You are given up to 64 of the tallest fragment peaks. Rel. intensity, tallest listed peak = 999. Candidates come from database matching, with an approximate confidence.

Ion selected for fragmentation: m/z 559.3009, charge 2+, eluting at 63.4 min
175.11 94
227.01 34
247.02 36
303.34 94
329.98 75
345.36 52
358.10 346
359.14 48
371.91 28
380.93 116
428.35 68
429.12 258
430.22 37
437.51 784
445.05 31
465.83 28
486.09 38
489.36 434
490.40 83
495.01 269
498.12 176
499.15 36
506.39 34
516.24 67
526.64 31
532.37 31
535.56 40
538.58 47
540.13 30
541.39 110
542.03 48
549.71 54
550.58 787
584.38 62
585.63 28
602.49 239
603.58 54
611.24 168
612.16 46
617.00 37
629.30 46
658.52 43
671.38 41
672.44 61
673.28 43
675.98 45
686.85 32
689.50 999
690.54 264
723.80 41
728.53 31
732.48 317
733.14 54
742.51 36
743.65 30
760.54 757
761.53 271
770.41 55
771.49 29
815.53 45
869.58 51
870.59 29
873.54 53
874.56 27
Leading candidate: (+42.01)-SDLASLWKR, probability 0.99
Theoretical neutral mass: 1116.5928 Da
Precursor mass error: -4.9 ppm
Bond coverage: 8 of 8
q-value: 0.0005
Observed mass: 1116.587 Da
Explained peaks:
175.11,y1
303.34,y2
358.10,b3
359.14,b3 M+1
380.93,y6++
429.12,b4
430.22,b4 M+1
437.51,y7++
489.36,y3
490.40,y3 M+1
495.01,y8++
498.12,b5-H2O
499.15,b5-H2O M+1
516.24,b5
550.58,precursor-H2O++
602.49,y4
603.58,y4 M+1
611.24,b6-H2O
612.16,b6-H2O M+1
629.30,b6
671.38,y5-H2O
672.44,y5-NH3
689.50,y5
690.54,y5 M+1
742.51,y6-H2O
760.54,y6
761.53,y6 M+1
815.53,b7
873.54,y7
874.56,y7 M+1

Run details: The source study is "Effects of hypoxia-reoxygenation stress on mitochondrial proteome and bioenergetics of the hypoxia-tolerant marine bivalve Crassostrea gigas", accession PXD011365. Taxon: Magallana gigas. Conditions of this sample: material: gill mitochondria. The digesting enzyme was trypsin. Fragmentation was carried out by CID. Low-resolution MS/MS; allow 0.5 m/z on fragment masses.